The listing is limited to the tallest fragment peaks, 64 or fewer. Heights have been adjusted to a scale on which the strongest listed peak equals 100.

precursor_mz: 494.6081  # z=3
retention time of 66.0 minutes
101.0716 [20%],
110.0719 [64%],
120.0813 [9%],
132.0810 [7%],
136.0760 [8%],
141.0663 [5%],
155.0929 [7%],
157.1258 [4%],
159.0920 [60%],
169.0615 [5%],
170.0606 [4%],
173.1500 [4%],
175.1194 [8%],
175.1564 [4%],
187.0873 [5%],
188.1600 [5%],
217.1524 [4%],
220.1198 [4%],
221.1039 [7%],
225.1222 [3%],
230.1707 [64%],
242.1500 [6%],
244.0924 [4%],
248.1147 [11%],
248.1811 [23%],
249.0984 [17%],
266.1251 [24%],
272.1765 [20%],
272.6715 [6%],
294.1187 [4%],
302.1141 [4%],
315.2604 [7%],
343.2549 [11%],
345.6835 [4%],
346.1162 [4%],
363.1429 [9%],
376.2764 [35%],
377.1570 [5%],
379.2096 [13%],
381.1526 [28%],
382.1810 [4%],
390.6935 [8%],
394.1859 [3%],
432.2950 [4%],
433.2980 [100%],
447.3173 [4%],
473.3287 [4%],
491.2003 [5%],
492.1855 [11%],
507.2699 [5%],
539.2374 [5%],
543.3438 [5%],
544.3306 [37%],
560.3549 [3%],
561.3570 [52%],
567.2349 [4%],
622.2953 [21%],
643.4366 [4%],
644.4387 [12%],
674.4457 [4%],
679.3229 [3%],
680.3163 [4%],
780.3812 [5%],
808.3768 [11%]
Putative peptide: IQHQDWLQGK(+229.16)
Match probability: 0.99
Modifications: a TMT 6/10/11-plex tag on K10; Formula: C64[13C]4H105N18[15N]O18; Calculated monoisotopic mass: 1480.7990 Da; Backbone bonds with an ion: 8 of 9; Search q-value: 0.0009
Peak annotations:
101.0716  Imm-Q
110.0719  Imm-H
159.0920  Imm-W
217.1524  y2++
225.1222  b2-NH3
230.1707  whole tag
242.1500  b2
244.0924  int QD
266.1251  int QH
272.6715  y3-NH3++
302.1141  int DW
376.2764  y1
379.2096  b3
381.1526  int HQD
394.1859  int QHQ
433.2980  y2
507.2699  b4
543.3438  y3-H2O
544.3306  y3-NH3
561.3570  y3
567.2349  int HQDW
622.2953  b5
674.4457  y4
780.3812  a6
808.3768  b6

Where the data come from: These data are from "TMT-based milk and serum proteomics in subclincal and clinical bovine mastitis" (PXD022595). Source organism: Bos taurus. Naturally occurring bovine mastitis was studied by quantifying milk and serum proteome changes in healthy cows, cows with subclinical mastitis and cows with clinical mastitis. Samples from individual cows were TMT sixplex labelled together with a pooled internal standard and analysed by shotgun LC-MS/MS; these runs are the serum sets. Proteins were proteolysed with trypsin. Instrument: Q Exactive.